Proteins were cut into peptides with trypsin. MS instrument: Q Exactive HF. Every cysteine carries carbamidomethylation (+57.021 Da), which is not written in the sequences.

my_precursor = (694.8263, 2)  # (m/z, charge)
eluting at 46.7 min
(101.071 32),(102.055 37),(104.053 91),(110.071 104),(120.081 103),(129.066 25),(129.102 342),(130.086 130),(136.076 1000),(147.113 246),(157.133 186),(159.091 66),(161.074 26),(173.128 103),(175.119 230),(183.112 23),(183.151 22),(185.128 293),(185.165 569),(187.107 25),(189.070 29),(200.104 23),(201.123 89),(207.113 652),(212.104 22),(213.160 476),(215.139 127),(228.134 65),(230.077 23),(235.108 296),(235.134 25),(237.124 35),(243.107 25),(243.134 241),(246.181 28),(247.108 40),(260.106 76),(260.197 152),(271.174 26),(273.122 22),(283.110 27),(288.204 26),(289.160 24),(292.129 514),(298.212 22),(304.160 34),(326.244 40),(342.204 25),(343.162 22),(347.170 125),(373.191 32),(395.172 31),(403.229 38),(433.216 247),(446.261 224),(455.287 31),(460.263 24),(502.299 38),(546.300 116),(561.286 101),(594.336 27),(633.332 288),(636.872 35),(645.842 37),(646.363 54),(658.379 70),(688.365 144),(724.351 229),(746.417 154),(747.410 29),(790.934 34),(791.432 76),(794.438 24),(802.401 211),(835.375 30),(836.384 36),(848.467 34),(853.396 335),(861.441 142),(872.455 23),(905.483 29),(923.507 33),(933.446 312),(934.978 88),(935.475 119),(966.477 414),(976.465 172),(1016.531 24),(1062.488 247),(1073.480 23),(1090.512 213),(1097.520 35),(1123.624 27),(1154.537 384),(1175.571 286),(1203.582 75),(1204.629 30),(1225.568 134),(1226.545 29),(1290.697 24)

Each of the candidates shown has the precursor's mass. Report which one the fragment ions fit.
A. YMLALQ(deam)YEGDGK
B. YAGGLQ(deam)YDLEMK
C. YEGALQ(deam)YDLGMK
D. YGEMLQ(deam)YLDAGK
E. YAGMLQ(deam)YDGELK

Result: E, YAGMLQ(deam)YDGELK. Ion matches (b and y): 2 for A, 6 for B, 2 for C, 2 for D and 12 for E.

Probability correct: 0.99
Annotation: 147.113 y(1) | 260.197 y(2) | 446.261 y(4) | 561.286 y(5) | 724.351 y(6) | 853.396 y(7) | 966.477 y(8) | 1097.520 y(9) | 1154.537 y(10) | 1225.568 y(11) | 235.108 b(2) | 292.129 b(3) | 129.102 y(1)-H2O | 130.086 y(1)-NH3 | 835.375 y(7)-H2O | 207.113 a(2) | 260.106 int(AGM) | 373.191 int(AGML) | 102.055 imm. E | 104.053 imm. M | 136.076 imm. Y